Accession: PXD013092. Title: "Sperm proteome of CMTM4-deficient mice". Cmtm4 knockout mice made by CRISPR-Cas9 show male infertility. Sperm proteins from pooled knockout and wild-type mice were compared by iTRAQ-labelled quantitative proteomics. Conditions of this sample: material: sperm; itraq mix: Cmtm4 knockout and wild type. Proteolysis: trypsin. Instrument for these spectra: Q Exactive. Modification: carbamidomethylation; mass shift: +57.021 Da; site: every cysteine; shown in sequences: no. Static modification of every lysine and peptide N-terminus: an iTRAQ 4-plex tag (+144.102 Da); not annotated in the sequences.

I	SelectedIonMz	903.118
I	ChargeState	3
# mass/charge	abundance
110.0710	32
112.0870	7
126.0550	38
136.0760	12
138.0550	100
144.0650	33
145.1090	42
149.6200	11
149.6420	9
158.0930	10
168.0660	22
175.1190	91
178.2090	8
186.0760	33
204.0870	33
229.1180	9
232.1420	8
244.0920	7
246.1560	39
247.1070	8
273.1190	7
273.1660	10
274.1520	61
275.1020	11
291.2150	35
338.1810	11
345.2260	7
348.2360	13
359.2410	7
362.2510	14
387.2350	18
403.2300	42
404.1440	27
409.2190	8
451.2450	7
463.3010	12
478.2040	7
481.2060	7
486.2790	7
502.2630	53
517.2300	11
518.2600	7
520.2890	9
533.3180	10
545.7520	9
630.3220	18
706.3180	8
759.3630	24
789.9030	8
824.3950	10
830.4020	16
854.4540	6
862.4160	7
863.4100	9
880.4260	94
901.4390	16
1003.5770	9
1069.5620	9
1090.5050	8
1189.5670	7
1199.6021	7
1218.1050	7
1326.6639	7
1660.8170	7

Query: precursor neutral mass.
2706.332 Da, the result of (m/z minus 1.00728) times 3.

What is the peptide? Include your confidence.
EIDQEAAVEVSQLRDPQHDLDR
Confidence: 99%
Next best: nothing close

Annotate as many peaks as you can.
- y1, 175.1190
- y3, 403.2300
- y4, 518.2600
- y7, 880.4260
- y13^2, 789.9030
- b1, 274.1520
- b2, 387.2350
- b3, 502.2630
- b4, 630.3220
- b5, 759.3630
- b6, 830.4020
- b7, 901.4390
- y1-NH3, 158.0930
- y2-NH3, 273.1190
- y7-H2O, 862.4160
- a1, 246.1560
- a2, 359.2410
- int ID, 229.1180
- int DQ, 244.0920
- int DPQH, 478.2040
- int HDLD, 481.2060
- int PQHDLD, 706.3180
- imm H, 110.0710
- imm R-NH3, 112.0870
- cleaved tag, 145.1090

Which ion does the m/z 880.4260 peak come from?
The peak at m/z 880.4260 is the ion y7, which here means the last 7 residues (PQHDLDR), charge 1+.

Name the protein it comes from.
Cytochrome b-c1 complex subunit Rieske, mitochondrial (Uqcrfs1, Q9CR68), residues 183 to 204.

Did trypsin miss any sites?
1: after R14.

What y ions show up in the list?
y1, y3, y4, y7 and y13.